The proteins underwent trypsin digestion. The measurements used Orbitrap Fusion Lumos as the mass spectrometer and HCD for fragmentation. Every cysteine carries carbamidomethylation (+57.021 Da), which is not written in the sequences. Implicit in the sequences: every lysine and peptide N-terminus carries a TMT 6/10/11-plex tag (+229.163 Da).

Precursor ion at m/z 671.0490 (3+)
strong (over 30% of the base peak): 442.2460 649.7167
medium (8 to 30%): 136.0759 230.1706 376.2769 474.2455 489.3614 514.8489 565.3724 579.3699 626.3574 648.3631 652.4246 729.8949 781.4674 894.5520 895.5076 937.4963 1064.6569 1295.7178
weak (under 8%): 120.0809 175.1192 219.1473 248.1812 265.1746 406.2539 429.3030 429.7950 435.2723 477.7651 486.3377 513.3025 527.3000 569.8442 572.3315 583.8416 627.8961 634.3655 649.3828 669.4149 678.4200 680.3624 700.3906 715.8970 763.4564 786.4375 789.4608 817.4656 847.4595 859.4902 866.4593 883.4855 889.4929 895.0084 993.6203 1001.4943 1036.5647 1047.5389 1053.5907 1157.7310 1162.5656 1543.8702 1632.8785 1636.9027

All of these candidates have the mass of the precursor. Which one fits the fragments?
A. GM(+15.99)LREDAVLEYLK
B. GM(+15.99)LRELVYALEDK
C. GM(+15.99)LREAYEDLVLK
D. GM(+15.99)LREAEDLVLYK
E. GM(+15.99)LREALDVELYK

Best fit: A

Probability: 0.99
Fragment ions: precursor-CH4SO 3+ 649.7167, y1 376.2769, cleaved tag 230.1706, y3 652.4246, y2 489.3614, y4 781.4674, y5 894.5520, y7 1064.6569, imm Y 136.0759, b6 2+ 474.2455, b10-CH4SO 1295.7178, y11 2+ 789.4608, b6-CH4SO 883.4855, y6 993.6203, b10 2+ 680.3624, b8-CH4SO 1053.5907, y4-H2O 763.4564, b7-NH3 1001.4943